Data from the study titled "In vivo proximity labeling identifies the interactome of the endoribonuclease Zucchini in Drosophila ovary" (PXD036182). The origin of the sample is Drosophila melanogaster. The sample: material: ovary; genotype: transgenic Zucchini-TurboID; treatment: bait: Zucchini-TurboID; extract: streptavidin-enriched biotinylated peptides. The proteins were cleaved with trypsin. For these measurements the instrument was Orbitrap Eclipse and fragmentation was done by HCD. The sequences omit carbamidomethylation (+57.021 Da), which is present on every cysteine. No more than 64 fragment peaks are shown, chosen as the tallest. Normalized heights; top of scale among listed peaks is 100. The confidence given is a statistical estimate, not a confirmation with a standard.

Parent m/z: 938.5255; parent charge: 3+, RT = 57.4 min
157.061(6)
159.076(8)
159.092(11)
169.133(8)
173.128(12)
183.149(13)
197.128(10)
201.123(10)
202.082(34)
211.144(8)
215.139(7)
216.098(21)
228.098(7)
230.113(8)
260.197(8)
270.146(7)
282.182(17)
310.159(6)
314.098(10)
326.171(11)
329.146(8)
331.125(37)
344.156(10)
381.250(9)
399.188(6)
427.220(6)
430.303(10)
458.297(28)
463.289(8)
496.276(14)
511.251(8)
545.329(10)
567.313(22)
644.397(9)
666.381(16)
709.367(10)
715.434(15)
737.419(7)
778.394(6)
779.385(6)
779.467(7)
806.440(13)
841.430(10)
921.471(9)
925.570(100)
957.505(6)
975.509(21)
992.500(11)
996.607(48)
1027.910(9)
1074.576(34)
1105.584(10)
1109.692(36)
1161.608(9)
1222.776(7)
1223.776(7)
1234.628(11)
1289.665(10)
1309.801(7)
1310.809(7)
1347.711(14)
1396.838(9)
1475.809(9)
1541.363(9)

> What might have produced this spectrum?
SASTSLNSKVVSQQSSLLAPIAVDAVLK (confidence 0.99)

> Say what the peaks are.
159.076 -> b2, 173.128 -> SL-CO internal, 183.149 -> PI-CO internal, 201.123 -> SL internal, 202.082 -> NS internal, 211.144 -> PI internal, 216.098 -> SQ internal, 228.098 -> b3-H2O, 260.197 -> y2, 282.182 -> LAP internal, 329.146 -> b4-H2O, 344.156 -> SQQ internal, 381.250 -> PIAV internal, 430.303 -> y4, 463.289 -> y9(2+), 496.276 -> PIAVD internal, 545.329 -> y5, 567.313 -> PIAVDA internal, 644.397 -> y6, 709.367 -> b14(2+), 715.434 -> y7, 925.570 -> y9, 957.505 -> b10-H2O, 975.509 -> b10, 996.607 -> y10, 1074.576 -> b11, 1109.692 -> y11, 1161.608 -> b12, 1222.776 -> y12, 1223.776 -> y12 M+1, 1289.665 -> b13, 1309.801 -> y13, 1310.809 -> y13 M+1, 1396.838 -> y14

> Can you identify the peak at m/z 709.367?
The peak at m/z 709.367 comes from b14(2+), that is, the first 14 residues (SASTSLNSKVVSQQ), charge 2+.

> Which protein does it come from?
T-complex protein 1 subunit delta (CCT4, Q9VK69), residues 159 to 186.

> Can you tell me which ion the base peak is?
The peak at m/z 925.570 is the ion y9, which here means the last 9 residues (PIAVDAVLK), charge 1+.

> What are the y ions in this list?
y2, y4, y5, y6, y7, y9, y10, y11, y12, y13 and y14.